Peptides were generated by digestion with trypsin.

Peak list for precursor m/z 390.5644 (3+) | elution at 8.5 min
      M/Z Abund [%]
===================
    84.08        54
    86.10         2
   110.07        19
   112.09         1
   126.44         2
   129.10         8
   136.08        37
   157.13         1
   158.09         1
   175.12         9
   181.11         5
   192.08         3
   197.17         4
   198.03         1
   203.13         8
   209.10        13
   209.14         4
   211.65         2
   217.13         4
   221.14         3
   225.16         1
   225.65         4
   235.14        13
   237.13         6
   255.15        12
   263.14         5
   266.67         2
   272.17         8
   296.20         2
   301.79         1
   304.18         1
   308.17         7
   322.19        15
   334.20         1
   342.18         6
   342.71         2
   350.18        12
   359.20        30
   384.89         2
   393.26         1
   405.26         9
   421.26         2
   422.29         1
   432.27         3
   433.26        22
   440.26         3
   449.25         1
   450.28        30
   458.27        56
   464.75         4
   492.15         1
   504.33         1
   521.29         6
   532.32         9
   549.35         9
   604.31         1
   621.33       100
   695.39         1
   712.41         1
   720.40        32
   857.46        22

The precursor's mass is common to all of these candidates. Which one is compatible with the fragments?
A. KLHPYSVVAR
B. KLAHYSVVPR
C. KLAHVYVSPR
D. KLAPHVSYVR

Pick C, KLAHVYVSPR. Totals of matched b and y ions: 3 for A, 8 for B, 12 for C and 4 for D.

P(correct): 0.99
Peaks accounted for:
- 621.33: y5
- 458.27: y4
- 84.08: immonium K-NH3
- 136.08: immonium Y
- 720.40: y6
- 450.28: b4
- 359.20: y3
- 857.46: y7
- 433.26: b4-NH3
- 110.07: immonium H
- 322.19: internal-LAH
- 235.14: internal-VY-CO
- 209.10: internal-AH
- 255.15: y2-NH3
- 532.32: b5-NH3
- 175.12: y1
- 549.35: b5
- 272.17: y2
- 308.17: internal-AHV
- 342.18: y3-NH3
- 237.13: internal-HV
- 263.14: internal-VY
- 181.11: internal-AH-CO
- 217.13: b4-NH3^2
- 464.75: y8^2
- 209.14: internal-HV-CO
- 225.65: b4^2
- 432.27: b4-H2O
- 440.26: y4-H2O
- 86.10: immonium L/I
- 266.67: b5-NH3^2
- 421.26: internal-LAHV
- 384.89: parent-NH3^3
- 296.20: b3-NH3
- 695.39: b6-NH3
- 422.29: a4
- 112.09: immonium R-NH3
- 158.09: y1-NH3
- 712.41: b6
- 225.16: b2-NH3
- 604.31: y5-NH3